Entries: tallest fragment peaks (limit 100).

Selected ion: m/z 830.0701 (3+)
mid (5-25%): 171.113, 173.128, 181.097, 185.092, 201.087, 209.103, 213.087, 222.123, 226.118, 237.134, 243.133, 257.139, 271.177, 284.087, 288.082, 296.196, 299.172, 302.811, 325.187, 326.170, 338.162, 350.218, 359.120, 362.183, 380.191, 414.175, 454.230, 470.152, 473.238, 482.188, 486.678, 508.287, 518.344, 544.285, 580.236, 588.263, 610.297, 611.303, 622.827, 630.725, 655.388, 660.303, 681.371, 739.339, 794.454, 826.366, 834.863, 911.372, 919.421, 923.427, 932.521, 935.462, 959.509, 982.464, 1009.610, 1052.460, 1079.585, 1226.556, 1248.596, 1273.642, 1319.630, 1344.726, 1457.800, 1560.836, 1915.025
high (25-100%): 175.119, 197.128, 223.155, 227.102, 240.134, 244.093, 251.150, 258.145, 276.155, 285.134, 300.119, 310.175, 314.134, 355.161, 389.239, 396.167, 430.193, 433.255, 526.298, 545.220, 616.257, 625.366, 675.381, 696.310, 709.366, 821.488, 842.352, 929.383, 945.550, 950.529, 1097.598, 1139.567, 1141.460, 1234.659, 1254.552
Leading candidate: KEGDDAPESPDIHFEPVVHLEK
Est. probability: 0.99
Could also be: none
Monoisotopic mass: 2487.1918 Da
Error: -1.3 ppm
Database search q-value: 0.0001
Fragment matches:
y2: 276.155
y3: 389.239
y4: 526.298
y5: 625.366
y7: 821.488
y8: 950.529
y9: 1097.598
y10: 1234.659
b2: 258.145
b4: 430.193
b5: 545.220
b6: 616.257
b8: 842.352
b9: 929.383
b11: 1141.460
b12: 1254.552
b13++: 696.310
y4-H2O: 508.287
y8-H2O: 932.521
y9-H2O: 1079.585
b2-H2O: 240.134
b6-NH3++: 300.119
b9-H2O: 911.372
a6: 588.263
a12: 1226.556
internal-SP: 185.092
internal-PV: 197.128
internal-PD: 213.087
internal-IH-CO: 223.155
internal-PE: 227.102
internal-VH: 237.134
internal-LE: 243.133
internal-IH: 251.150
internal-HF-CO: 257.139
internal-HF: 285.134
internal-GDD: 288.082
internal-PVV: 296.196
internal-PES: 314.134
internal-PDI: 326.170
internal-VHL: 350.218
internal-GDDA: 359.120
internal-HLE-H2O: 362.183
internal-HLE: 380.191
internal-HFE-H2O: 396.167
internal-HFE: 414.175
internal-PVVH: 433.255
internal-FEPV: 473.238
internal-PDIHF: 610.297
internal-PVVHLE: 675.381
internal-PDIHFE: 739.339

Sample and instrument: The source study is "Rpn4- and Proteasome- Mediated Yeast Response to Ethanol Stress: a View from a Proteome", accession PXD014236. Sample source (organism): Saccharomyces cerevisiae. Baker's yeast strains (wild type, RPN4 deletion, and reduced-proteasome PRE1 promoter mutant) were exposed briefly to ethanol. The proteomes were compared to see how the ubiquitin-proteasome system and Rpn4 shape the ethanol stress response. Conditions of this sample: medium: YPD. The peptides come from proteins digested with trypsin. Data acquired on Q Exactive HF.